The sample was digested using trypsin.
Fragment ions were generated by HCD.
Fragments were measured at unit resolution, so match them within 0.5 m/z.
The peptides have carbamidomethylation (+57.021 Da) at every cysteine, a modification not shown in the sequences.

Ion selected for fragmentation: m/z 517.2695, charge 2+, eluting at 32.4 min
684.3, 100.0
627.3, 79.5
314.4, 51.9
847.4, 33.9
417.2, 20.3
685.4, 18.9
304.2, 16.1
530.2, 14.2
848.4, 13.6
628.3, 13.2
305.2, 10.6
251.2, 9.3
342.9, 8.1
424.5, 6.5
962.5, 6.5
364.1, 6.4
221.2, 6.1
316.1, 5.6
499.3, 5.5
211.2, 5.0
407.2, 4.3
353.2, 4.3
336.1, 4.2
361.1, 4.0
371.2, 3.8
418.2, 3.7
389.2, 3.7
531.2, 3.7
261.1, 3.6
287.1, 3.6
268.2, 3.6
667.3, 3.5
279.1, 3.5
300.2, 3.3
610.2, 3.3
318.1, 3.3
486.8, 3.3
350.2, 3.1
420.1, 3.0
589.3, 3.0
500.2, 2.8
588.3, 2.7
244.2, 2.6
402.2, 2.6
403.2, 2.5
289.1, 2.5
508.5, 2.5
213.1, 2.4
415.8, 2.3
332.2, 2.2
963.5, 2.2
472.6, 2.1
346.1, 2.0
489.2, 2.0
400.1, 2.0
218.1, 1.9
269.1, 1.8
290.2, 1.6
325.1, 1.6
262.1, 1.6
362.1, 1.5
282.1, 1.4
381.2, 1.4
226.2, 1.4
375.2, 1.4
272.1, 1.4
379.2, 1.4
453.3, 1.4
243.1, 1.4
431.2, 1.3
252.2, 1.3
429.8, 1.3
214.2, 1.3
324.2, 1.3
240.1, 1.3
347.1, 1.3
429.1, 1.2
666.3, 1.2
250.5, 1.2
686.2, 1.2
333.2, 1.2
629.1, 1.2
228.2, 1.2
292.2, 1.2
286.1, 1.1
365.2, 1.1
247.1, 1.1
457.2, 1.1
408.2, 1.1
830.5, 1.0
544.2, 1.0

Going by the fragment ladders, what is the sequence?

The precursor m/z of 517.2695 at charge 2+ translates to a neutral mass of 1032.524 Da.

y series, read from the C-terminus, starting from water plus a proton (19.018):
y2 304.2: +285.2 = a gap that fits E + R, or V + W (order open)
y3 417.2: +113.0 = L/I
y4 530.2: +113.0 = L/I
y5 627.3: +97.1 = P
y6 684.3: +57.0 = G
y7 847.4: +163.1 = Y
y8 962.5: +115.1 = D
Interval from the last y ion to the full peptide (MH+): 71.0 = A

From the N-terminus, the b series, with one proton (1.007) as its origin:
b? 350.2: +349.2 = a gap that fits W + Y (order open)
b? 407.2: +57.0 = G

Sequence with mass gaps: ADYGPLL[285.2 Da]. Leu and Ile weigh the same, so both are written L.

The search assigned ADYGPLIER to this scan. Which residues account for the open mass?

285.2 = ER (calculated 285.144)
The whole peptide comes to 1032.524 Da, against 1032.524 measured.

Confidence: almost certain
Assigned peaks: 684.3: y_6; 627.3: y_5; 314.4: y_5 2+; 847.4: y_7; 417.2: y_3; 685.4: y_6 13C; 304.2: y_2; 530.2: y_4; 848.4: y_7 13C; 628.3: y_5 13C; 342.9: y_6 2+; 962.5: y_8; 407.2: b_4; 418.2: y_3 13C; 389.2: b_4-H2O; 531.2: y_4 13C; 287.1: y_2-NH3; 667.3: y_6-NH3; 610.2: y_5-NH3; 350.2: b_3; 589.3: a_6; 332.2: b_3-H2O; 963.5: y_8 13C; 408.2: b_4 13C